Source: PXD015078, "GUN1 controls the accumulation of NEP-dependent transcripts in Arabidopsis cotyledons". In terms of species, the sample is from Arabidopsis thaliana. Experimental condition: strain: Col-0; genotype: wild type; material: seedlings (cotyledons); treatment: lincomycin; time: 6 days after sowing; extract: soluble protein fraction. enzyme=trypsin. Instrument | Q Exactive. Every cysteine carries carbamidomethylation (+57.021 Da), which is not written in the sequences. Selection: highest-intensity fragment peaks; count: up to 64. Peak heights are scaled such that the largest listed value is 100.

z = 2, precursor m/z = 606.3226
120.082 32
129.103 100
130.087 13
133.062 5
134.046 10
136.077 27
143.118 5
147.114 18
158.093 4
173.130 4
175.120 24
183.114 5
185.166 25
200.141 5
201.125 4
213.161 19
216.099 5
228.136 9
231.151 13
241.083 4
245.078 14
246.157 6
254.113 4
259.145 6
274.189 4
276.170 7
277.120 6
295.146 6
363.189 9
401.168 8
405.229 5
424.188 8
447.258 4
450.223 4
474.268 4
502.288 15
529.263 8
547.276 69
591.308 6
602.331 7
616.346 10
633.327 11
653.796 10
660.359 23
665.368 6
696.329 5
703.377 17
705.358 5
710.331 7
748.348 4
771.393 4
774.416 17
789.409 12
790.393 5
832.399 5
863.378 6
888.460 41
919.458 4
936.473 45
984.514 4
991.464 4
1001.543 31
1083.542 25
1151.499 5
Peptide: KFFELPSSEK
Chance of being right: 0.99
Close rivals: none found
Mods: none
Elemental formula: C57H86N12O17
Monoisotopic mass: 1210.6234 Da
Intensity explained: 49%
Bonds covered: 9 of 9
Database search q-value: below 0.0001
Interpreted peaks: Imm-F = 120.08, y(1)-H2O+ = 129.10, y(1)-NH3+ = 130.09, y(1)+ = 147.11, b(2)-NH3+ = 259.15, b(2)+ = 276.17, y(3)+ = 363.19, int. PSSE = 401.17, b(3)-H2O+ = 405.23, int. FFE = 424.19, y(4)+ = 450.22, y(5)-H2O+ = 529.26, y(5)+ = 547.28, y(6)+ = 660.36, b(5)+ = 665.37, y(7)-H2O+ = 771.39, y(7)+ = 789.41, b(8)-NH3+ = 919.46, b(8)+ = 936.47, y(9)+ = 1083.54